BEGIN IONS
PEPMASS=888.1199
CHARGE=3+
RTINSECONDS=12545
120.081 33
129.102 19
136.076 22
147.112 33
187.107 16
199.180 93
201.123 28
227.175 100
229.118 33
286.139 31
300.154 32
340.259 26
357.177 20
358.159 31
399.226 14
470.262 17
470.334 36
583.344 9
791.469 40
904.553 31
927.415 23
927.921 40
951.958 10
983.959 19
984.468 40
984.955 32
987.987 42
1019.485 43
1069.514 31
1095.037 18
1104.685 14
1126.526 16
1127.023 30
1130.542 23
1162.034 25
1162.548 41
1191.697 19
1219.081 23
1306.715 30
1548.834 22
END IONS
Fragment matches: 120.081: imm. F, 129.102: y1-H2O, 136.076: imm. Y, 147.112: y1, 199.180: a2, 227.175: b2, 286.139: ADV internal, 300.154: IAD internal, 340.259: b3, 357.177: ADVA internal, 399.226: IADV internal, 927.415: y15 2+, 927.921: y15 2+ M+1, 951.958: y16-CH4SO 2+, 983.959: y16 2+, 984.468: y16 2+ M+1, 1019.485: y17 2+, 1126.526: y19 2+, 1127.023: y19 2+ M+1, 1162.034: y20 2+
Rank 1: LLIADVAISASEFM(ox)FEETRNYVK - 0.90
Mods: oxidation on M14 | Molecular formula: C120H188N28O38S | Monoisotopic mass: 2661.3360 Da | Share of listed intensity explained: 55% | Cleavages seen: 7 of 22 | Protein's organism: Homo sapiens | Stretches of unproven order: D5-V6, S9-V22

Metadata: Species of origin: Homo sapiens. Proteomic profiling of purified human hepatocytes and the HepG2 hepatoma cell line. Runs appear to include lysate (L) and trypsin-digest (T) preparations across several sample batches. Proteolysis was carried out with trypsin. Precursors were fragmented using HCD.